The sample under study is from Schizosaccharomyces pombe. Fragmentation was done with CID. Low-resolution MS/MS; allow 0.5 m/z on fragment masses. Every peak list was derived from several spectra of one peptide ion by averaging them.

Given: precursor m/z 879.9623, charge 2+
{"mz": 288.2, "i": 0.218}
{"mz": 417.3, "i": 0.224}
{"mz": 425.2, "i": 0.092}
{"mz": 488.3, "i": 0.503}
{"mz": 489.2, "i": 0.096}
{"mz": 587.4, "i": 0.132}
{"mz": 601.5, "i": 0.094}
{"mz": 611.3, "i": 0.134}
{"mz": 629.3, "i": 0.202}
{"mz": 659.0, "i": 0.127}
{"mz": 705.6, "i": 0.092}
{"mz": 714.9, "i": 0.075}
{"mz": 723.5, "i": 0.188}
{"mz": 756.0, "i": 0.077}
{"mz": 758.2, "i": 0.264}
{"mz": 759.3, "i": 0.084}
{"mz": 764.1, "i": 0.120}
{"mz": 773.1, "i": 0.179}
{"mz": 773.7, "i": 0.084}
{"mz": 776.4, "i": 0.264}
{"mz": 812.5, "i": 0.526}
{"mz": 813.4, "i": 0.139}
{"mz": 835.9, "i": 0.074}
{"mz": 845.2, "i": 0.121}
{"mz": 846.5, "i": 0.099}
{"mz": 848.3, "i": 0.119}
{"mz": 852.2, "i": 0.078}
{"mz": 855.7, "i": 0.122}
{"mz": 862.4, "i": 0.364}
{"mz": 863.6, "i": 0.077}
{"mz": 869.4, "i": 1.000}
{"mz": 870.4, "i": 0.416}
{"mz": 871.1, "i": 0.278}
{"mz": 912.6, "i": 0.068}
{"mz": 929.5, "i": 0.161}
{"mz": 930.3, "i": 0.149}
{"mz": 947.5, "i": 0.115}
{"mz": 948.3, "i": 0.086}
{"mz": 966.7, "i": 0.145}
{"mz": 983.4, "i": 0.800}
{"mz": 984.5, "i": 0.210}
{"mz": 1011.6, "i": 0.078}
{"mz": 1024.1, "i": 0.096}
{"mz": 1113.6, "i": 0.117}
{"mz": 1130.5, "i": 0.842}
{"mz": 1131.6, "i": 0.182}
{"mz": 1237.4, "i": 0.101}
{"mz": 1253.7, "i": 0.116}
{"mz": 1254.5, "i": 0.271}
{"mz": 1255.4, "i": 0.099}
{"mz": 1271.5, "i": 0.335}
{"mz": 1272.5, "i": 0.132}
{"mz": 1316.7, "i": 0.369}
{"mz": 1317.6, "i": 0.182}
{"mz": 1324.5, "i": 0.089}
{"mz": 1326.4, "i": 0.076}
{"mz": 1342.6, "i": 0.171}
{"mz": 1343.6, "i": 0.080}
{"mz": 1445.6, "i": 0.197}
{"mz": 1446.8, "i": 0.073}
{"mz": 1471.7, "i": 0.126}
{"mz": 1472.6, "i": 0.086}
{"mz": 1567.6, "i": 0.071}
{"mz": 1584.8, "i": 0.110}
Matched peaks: y2 288.2; y3 417.3; y4 488.3; y5 587.4; y7 812.5; y8 869.4; y9 983.4; y10 1130.5; y11 1316.7; y11++ 659.0; y12 1445.6; y12++ 723.5; y13++ 773.1; b5 629.3; b6 776.4; b8 947.5; b11 1271.5; b12 1342.6; b13 1471.7; b14 1584.8; y10-NH3 1113.6; b4-H2O 425.2; b5-H2O 611.3; b6-H2O 758.2; b8-H2O 929.5; b11-H2O 1253.7; b11-NH3 1254.5; b12-H2O 1324.5; b14-NH3 1567.6; parent-H2O++ 871.1; y4 13C 489.2; b6-H2O 13C 759.3; y7 13C 813.4; y8 13C 870.4; y9 13C 984.5; y10 13C 1131.6; b11-NH3 13C 1255.4; b11 13C 1272.5; y11 13C 1317.6; b12 13C 1343.6; b13 13C 1472.6
Rank 1: TLVEWFNGPQVAELR [very strong, 99%]
Modified residues: none | Elemental formula: C81H123N21O23 | Calculated mass: 1757.9101 Da | Taxon: Schizosaccharomyces pombe | Order taken from the database: T1-L2, P9-Q10